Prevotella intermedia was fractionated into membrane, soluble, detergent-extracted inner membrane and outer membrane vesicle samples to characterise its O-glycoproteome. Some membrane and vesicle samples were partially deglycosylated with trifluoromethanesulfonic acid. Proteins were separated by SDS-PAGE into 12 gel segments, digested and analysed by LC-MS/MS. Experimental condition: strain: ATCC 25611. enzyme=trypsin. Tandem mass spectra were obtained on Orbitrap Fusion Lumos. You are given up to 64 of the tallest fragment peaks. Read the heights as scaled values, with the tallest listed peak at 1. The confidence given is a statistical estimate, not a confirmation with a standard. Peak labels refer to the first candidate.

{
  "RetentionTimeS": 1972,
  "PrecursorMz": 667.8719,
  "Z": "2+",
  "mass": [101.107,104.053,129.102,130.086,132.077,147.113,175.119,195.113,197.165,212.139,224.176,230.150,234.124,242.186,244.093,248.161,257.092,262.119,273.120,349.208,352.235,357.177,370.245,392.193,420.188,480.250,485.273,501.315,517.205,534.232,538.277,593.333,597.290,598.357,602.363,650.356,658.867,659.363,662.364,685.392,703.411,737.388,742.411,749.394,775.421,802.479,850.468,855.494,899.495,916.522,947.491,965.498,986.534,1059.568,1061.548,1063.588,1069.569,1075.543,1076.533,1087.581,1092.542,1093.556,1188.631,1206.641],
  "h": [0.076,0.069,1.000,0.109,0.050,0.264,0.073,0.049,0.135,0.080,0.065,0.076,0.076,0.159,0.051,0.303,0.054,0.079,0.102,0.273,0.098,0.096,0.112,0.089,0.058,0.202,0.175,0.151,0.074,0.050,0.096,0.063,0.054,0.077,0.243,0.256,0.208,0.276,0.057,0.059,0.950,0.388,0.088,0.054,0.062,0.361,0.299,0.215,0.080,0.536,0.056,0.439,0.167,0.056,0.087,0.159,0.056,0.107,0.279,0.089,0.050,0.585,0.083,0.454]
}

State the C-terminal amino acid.
Lysine, symbol K.

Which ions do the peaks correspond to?
147.113: y1 +K; 248.161: y2 +T; 349.208: y3 +T; 480.250: y4 +M; 593.333: y5 +L; 650.356: y6 +G; 737.388: y7 +S; 850.468: y8 +L; 965.498: y9 +D; 1093.556: y10 +Q; 1206.641: y11 +L; 242.186: b2 +KL; 370.245: b3 +Q; 485.273: b4 +D; 598.357: b5 +L; 685.392: b6 +S; 742.411: b7 +G; 855.494: b8 +L; 986.534: b9 +M; 1087.581: b10 +T; 1188.631: b11 +T; 129.102: y1-H2O; 130.086: y1-NH3; 230.150: y2-H2O; 947.491: y9-H2O; 1075.543: y10-H2O; 1076.533: y10-NH3; 538.277: y10-H2O²⁺; 224.176: b2-H2O; 352.235: b3-H2O; 1069.569: b10-H2O; 101.107: a1; 658.867: precursor-H2O²⁺; 659.363: precursor-NH3²⁺; 244.093: internal QD; 357.177: internal LQD; 104.053: M immonium

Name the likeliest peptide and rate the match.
{"KLQDLSGLMTTK": "firm"}

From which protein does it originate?
Peptidase (CTM50_07805, A0A246EVP6), residues 132 to 143; it is shared, with other genes numbering 9.

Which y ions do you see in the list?
y1, y2, y3, y4, y5, y6, y7, y8, y9, y10 and y11.

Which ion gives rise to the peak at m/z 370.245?
Ion: b3. m/z: 370.245. Corresponds to the first 3 residues (KLQ), charge 1+.